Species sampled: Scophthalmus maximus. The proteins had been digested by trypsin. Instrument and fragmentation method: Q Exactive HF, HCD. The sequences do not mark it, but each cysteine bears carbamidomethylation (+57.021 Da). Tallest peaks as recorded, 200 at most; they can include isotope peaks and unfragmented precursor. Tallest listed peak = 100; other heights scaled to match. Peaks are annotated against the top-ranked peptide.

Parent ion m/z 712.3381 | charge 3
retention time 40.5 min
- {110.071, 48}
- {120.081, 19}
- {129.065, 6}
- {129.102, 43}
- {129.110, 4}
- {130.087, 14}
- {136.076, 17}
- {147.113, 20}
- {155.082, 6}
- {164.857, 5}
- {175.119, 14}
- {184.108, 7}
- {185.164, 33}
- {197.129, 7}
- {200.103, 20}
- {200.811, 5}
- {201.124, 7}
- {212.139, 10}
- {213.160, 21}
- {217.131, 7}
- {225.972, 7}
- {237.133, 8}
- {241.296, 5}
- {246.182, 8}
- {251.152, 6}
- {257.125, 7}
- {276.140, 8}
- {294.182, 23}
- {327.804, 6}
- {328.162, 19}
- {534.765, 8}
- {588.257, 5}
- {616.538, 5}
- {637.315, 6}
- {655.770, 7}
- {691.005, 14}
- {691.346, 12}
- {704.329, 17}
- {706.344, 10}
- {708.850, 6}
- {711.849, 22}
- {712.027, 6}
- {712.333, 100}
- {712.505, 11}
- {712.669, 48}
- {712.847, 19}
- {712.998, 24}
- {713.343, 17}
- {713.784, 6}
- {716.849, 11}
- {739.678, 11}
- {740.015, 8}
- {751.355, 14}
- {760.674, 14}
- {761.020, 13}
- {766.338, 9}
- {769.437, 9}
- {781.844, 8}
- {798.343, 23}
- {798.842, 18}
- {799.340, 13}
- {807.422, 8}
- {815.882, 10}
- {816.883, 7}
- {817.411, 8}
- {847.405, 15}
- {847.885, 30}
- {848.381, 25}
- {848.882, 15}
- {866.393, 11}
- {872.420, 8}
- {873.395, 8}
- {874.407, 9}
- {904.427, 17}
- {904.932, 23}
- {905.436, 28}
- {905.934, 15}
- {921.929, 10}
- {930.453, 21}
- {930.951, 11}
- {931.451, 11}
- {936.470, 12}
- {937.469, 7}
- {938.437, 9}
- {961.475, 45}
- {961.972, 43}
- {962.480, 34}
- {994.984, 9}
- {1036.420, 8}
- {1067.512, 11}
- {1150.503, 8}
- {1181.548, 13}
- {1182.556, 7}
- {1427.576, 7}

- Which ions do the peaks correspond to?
  immonium H: 110.071
immonium F: 120.081
y1-H2O+: 129.102
y1-NH3+: 130.087
y1+: 147.113
b2-CH4SO+: 212.139
b2+: 276.140
y2+: 294.182
b9++: 534.765
y5+: 637.315
b6+: 704.329
precursor-H2O+++: 706.344
y7+: 807.422
b7+: 817.411
y16-NH3++: 921.929
y16++: 930.453
y16++ isotope: 930.951
y16++ 2nd isotope: 931.451
y8+: 936.470
y8+ isotope: 937.469
y9+: 1067.512
y10+: 1181.548
y10+ isotope: 1182.556

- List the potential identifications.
  M(+15.99)KLEADLHNMQ(+0.98)GLVEDFK
Posterior probability: 90%
Also possible: none in contention

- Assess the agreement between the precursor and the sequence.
  The computed m/z is 712.3431; the error is therefore -7.0 ppm.